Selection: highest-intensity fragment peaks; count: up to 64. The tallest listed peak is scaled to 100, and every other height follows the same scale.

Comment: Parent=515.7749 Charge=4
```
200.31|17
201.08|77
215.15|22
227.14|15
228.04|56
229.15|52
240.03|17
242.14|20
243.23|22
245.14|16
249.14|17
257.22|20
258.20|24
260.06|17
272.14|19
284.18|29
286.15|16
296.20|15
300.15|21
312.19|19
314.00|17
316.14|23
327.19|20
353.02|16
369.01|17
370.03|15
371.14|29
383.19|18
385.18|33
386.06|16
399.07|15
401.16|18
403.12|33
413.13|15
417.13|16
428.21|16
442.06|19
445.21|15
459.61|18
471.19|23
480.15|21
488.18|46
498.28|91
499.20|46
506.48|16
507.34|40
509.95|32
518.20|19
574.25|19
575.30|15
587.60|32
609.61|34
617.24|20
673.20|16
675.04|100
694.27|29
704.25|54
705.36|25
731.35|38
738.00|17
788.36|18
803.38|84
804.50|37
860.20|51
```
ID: LDLGSLIMGKEDIYEVHK
Est. probability: 99%
Molecular formula: C92H150N22O29S; Share of listed intensity explained: 23%; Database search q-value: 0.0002; Protein match: UPF0173 protein YddR (yddR, P96655); Residues: 188-205; Taxon: Bacillus subtilis
Fragment annotation:
| m/z | ion |
|---|---|
| 284.18 | y2+ +HK |
| 383.19 | y3+ +V |
| 788.36 | y6+ +IYE |
| 609.61 | y10++ |
| 675.04 | y11++ +M |
| 731.35 | y12++ +I |
| 488.18 | y12+++ |
| 860.20 | y15++ +GSL |
| 201.08 | a2+ |

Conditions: Sample species: Bacillus subtilis subsp. subtilis NCIB 3610 = ATCC 6051 = DSM 10. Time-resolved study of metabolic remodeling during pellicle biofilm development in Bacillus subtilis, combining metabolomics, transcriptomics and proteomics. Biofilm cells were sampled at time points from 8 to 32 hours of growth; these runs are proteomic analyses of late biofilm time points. Conditions of this sample: strain: NCIB 3610; material: pellicle biofilm cells; time: 28 h. For digestion, trypsin was used. The fragmentation method was HCD. Fragment m/z values are accurate only to about 0.5.